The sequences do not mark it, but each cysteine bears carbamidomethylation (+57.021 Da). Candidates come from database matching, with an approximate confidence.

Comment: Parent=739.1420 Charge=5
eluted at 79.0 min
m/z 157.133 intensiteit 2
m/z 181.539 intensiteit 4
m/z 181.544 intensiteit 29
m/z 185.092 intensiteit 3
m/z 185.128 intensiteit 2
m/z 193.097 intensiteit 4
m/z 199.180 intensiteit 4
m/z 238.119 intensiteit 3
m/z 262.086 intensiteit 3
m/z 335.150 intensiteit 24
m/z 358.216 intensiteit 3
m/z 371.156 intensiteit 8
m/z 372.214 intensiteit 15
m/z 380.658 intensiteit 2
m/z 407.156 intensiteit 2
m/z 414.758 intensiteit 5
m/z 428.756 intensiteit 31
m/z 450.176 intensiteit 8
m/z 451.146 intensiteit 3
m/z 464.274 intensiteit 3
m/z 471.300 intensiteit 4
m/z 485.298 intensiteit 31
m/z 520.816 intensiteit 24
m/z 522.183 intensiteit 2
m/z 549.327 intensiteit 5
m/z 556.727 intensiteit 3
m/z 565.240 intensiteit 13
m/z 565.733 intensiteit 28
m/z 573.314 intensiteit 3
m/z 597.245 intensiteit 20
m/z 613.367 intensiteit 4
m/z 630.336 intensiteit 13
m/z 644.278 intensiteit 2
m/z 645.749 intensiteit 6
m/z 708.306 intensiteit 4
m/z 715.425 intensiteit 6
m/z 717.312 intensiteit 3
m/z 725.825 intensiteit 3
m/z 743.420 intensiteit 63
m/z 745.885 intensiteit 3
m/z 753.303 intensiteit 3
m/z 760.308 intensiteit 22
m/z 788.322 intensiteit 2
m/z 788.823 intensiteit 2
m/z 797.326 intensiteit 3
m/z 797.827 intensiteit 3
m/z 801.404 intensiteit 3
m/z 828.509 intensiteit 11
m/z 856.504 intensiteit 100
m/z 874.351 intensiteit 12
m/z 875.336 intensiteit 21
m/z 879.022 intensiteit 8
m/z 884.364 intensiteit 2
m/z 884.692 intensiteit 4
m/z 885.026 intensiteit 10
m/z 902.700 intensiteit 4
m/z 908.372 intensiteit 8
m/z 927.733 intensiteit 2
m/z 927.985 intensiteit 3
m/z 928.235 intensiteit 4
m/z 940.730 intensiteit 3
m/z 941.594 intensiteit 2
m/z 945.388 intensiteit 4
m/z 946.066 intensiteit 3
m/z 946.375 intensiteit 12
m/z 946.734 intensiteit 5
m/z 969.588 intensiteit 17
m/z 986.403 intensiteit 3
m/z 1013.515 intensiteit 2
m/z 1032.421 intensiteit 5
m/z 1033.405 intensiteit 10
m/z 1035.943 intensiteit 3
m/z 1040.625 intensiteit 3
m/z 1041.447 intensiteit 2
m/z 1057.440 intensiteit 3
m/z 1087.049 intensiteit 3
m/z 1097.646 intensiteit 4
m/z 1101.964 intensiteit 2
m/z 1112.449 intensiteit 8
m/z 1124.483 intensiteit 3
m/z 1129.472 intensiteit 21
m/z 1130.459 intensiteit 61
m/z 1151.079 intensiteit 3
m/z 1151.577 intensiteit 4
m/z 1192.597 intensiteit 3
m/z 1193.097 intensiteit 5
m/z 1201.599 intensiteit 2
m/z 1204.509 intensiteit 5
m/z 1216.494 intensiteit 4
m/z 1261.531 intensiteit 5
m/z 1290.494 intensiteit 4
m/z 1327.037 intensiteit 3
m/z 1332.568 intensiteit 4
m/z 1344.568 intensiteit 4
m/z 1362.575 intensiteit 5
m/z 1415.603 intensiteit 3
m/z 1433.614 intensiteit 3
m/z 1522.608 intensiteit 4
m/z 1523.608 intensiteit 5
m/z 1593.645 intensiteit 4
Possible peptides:
#1 RPYGVGLLIAGYDDMGPHIFQTCPSAN(deam)YFDCR, probability 95%
Calculated mass: 3690.6694 Da | Precursor error: +1.1 ppm | Intensity explained: 73% | Backbone bonds with an ion: 22 of 31 | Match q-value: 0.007 | Organism: Homo sapiens | Observed mass: 3690.674 Da | Residues the ladder does not order: R1-V5, G16-I19, C31-R32
What each peak is: y2 = 335.15 | y3 = 450.18 | y4 = 597.25 | y5 = 760.31 | y5++ = 380.66 | y6 = 875.34 | y7 = 946.38 | y8 = 1033.41 | y9 = 1130.46 | y9++ = 565.73 | y10 = 1290.49 | y10++ = 645.75 | y17++ = 1035.94 | y20++ = 1216.49 | y22+++ = 884.69 | y23+++ = 908.37 | y24+++ = 946.07 | b5 = 573.31 | b6 = 630.34 | b7 = 743.42 | b7++ = 372.21 | b8 = 856.50 | b8++ = 428.76 | b9 = 969.59 | b9++ = 485.30 | b10 = 1040.63 | b10++ = 520.82 | b11 = 1097.65 | b11++ = 549.33 | b14++ = 745.89 | b19++ = 1013.52 | b20++ = 1087.05 | b21++ = 1151.08 | b22++ = 1201.60 | b22+++ = 801.40 | y9-H2O = 1112.45 | y9-H2O++ = 556.73 | b22-H2O++ = 1192.60 | b22-NH3++ = 1193.10 | a7 = 715.43 | a8 = 828.51 | a9 = 941.59 | internal-IA-CO = 157.13 | internal-PS = 185.09 | internal-IA = 185.13 | internal-TC = 262.09 | internal-PSAN(deam) = 371.16 | internal-AGYD = 407.16 | internal-GYDD = 451.15 | y22+++ isotope = 885.03 | b21++ isotope = 1151.58

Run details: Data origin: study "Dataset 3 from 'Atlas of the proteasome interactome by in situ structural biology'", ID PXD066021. Organism: Homo sapiens. The sample: strain: HCT116; material: cells; genotype: RPN11 biotin-TEV tagged knock-in; treatment: in situ SDA UV crosslinking. enzyme=trypsin. What were the spectra measured on? Orbitrap Eclipse.